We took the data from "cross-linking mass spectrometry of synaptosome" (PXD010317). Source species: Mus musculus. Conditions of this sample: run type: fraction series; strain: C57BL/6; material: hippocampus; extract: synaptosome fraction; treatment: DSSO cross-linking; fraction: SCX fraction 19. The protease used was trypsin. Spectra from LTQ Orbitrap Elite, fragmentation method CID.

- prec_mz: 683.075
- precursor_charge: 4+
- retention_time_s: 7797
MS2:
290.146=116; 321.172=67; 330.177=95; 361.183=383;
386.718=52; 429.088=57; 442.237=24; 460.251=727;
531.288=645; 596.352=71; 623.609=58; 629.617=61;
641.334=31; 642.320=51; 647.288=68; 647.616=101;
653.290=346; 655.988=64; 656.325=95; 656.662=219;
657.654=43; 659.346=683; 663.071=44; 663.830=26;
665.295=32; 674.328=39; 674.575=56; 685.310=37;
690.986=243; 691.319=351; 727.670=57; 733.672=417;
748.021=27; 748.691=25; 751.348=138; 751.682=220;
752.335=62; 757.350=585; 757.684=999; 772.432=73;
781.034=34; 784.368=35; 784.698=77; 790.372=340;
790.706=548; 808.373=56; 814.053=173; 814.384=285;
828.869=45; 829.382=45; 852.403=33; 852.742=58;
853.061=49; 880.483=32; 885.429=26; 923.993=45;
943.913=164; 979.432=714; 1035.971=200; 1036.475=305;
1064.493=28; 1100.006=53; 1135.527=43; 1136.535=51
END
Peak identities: y2 = 290.146, y3 = 361.183, y4 = 460.251, y5 = 531.288, y6 = 659.346, y6^2 = 330.177, y7 = 772.432, y7^2 = 386.718, b13^2 = 828.869, b15^2 = 943.913, b15^3 = 629.617, b16^2 = 979.432, b16^3 = 653.290, b17^2 = 1035.971, b17^3 = 690.986, b18^2 = 1100.006, b18^3 = 733.672, b19^2 = 1135.527, b19^3 = 757.350, b20^3 = 790.372, b21^3 = 814.053, y4-H2O = 442.237, y6-H2O = 641.334, y6-NH3 = 642.320, y6-H2O^2 = 321.172, b17^3 M+1 = 691.319, b19^3 M+1 = 757.684, b20^3 M+1 = 790.706, b21^3 M+1 = 814.384, b17^2 M+1 = 1036.475
What it could be: {"TFHVDTPEEREEWTEAIQAVADR": "90%"}
Chemical formula: C118H177N33O42
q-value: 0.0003
From protein: RAC-gamma serine/threonine-protein kinase (Akt3, Q9WUA6)
Position in protein: 86-108
Taxon: Mus musculus
Precursor neutral mass: 2728.271 Da
Order not fixed by the main ion series: T1-W13, T14-E15, D22-R23